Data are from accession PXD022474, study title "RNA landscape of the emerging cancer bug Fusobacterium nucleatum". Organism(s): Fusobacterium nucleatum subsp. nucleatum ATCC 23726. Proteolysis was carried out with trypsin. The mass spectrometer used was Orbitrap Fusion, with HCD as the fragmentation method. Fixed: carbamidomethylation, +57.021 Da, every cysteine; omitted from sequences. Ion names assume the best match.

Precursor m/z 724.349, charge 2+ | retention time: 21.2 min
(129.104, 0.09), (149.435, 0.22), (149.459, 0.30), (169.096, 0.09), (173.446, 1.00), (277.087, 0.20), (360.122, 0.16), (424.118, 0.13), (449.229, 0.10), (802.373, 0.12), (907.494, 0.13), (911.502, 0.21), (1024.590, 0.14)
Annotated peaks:
- 129.104: y(1)-H2O+
- 277.087: b(2)+
- 360.122: b(3)-CH4SO+
- 424.118: b(3)+
- 911.502: y(9)+
- 1024.590: y(10)+
Possible identities:
1. M[+15.9949]EM[+15.9949]LGATVHAVEK	very likely
Mods: oxidation on M1 and oxidation on M3 | Elemental formula: C60H102N16O21S2 | Calculated monoisotopic mass: 1446.6847 Da | Share of listed intensity explained: 32% | Cleavages seen: 3 of 12 | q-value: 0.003 | Protein: Tryptophan synthase beta chain (trpB, D5R9Y6) | Protein positions: 174-186 | Observed mass: 1446.683 Da